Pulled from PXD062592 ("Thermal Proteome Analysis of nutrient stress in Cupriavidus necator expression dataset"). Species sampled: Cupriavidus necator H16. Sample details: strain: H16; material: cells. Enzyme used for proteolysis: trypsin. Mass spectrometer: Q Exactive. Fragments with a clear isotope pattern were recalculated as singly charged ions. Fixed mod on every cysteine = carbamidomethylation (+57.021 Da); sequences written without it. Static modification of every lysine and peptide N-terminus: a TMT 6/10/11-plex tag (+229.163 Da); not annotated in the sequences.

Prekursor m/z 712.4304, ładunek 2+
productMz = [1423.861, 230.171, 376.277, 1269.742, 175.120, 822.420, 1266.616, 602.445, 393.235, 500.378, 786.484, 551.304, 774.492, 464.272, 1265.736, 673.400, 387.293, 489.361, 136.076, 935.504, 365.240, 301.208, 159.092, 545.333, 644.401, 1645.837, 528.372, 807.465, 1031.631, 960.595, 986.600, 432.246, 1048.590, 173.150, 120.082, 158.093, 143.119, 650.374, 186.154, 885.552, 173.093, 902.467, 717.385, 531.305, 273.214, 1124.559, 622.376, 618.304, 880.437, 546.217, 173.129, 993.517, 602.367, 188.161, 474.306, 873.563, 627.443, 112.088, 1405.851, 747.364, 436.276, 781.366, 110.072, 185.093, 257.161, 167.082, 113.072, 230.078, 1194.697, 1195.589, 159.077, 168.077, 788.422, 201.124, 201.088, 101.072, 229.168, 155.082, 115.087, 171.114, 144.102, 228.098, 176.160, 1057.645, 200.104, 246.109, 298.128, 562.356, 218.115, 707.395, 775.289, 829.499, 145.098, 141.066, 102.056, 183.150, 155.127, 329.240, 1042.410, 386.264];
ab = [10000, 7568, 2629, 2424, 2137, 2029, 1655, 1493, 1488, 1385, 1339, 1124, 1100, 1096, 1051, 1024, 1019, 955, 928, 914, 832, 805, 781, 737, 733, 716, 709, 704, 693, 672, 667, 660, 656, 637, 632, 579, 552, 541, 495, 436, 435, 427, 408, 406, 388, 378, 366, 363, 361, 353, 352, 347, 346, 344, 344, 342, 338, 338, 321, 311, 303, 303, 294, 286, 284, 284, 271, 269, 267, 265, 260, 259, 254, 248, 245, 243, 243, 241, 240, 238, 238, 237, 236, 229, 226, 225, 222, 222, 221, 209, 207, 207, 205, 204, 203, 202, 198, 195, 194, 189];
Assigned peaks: 1423.861 parent | 230.171 intact tag | 376.277 y1 | 822.420 b6 | 602.445 y3 | 393.235 b1 | 551.304 b3 | 774.492 y5 | 464.272 b2 | 489.361 y2 | 136.076 imm Y | 935.504 b7 | 365.240 a1 | 1031.631 y8 | 960.595 y7 | 1048.590 b8 | 650.374 b4 | 622.376 a4 | 873.563 y6 | 436.276 a2 | 707.395 b5
Possible sequences:
1) YASVGDIIK (prob. 99%)
Mods: only the fixed ones; Molecular formula: C60[13C]8H112N12[15N]2O18; Mass error: -1.8 ppm; Explained intensity: 49%; Bond coverage: 8 of 8; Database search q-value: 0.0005; Protein: Large ribosomal subunit protein uL14 (rplN, Q0K629); Species: Cupriavidus necator; Measured neutral mass: 1422.846 Da